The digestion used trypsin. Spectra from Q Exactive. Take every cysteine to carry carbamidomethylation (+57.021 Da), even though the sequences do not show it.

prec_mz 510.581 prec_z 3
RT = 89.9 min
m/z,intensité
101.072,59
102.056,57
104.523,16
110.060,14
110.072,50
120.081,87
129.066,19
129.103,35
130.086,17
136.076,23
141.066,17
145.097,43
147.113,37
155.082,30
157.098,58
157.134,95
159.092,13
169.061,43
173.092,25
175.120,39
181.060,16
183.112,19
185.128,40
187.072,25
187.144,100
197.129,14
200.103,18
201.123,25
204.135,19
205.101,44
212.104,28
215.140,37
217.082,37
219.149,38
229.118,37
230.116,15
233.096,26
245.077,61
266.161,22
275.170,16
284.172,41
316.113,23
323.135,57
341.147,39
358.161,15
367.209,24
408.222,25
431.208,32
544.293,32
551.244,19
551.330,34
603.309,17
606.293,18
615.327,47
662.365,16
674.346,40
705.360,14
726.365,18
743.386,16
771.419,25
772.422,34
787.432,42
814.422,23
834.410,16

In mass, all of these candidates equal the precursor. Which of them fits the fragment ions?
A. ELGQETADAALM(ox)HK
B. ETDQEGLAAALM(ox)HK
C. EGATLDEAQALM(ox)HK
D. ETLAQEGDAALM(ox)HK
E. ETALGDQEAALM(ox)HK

Option C: EGATLDEAQALM(ox)HK. The counts of b and y ions that match are 5 for A, 5 for B, 8 for C, 5 for D and 5 for E.

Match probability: 99%
Labelled peaks: 147.113 [y1] | 284.172 [y2] | 431.208 [y3] | 544.293 [y4] | 615.327 [y5] | 743.386 [y6] | 814.422 [y7] | 187.072 [b2] | 129.103 [y1-H2O] | 130.086 [y1-NH3] | 266.161 [y2-H2O] | 367.209 [y3-CH4SO] | 551.330 [y5-CH4SO] | 726.365 [y6-NH3] | 169.061 [b2-H2O] | 341.147 [b4-H2O] | 102.056 [a1] | 230.116 [a3] | 316.113 [internal DEA] | 358.161 [internal LDE] | 101.072 [immonium Q] | 110.072 [immonium H]